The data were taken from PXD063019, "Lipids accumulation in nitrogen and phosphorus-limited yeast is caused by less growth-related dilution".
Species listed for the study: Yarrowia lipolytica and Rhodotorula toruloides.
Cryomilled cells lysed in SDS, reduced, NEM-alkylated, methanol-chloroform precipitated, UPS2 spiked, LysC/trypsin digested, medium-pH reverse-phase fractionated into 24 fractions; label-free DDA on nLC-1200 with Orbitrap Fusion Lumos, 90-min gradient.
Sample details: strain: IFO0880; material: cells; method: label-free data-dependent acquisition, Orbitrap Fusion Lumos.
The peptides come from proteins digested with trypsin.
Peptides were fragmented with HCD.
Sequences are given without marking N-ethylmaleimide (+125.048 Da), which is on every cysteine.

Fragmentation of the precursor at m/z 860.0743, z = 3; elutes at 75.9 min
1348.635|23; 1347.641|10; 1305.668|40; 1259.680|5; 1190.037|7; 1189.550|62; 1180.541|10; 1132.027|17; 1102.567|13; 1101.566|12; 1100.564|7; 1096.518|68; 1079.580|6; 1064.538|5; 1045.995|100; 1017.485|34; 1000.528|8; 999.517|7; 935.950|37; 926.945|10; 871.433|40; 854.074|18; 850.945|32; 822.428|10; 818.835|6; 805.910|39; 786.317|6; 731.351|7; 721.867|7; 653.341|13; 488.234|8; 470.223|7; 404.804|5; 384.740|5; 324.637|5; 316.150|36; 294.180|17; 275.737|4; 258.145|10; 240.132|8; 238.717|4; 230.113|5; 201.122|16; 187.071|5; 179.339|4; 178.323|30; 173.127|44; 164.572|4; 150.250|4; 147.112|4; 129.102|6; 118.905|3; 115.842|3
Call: SLDATGYEMPAHPEGSIGSLVGDFK
Assignment confidence: 99%
Close rivals: nothing close
Modifications: none
Calculated monoisotopic mass: 2577.2057 Da
Intensity explained: 75%
Peptide ends: one end was not made by the enzyme
Order not shown by the fragments: S1-L2, P10-A11, P13-E14, G15-I17, G18-D23
Assignments:
mz,ion
147.112,y1
294.180,y2
822.428,y8
1079.580,y11
1305.668,y13
653.341,y13^2
721.867,y14^2
805.910,y16^2
871.433,y17^2
935.950,y18^2
1017.485,y19^2
1045.995,y20^2
1096.518,y21^2
1132.027,y22^2
1189.550,y23^2
201.122,b2
316.150,b3
488.234,b5
129.102,y1-18
926.945,y18-18^2
1180.541,y23-18^2
470.223,b5-18
173.127,a2
854.074,prec-18^3
187.071,int(DA)
230.113,int(ATG)
240.132,int(GSI-18)
258.145,int(GSI)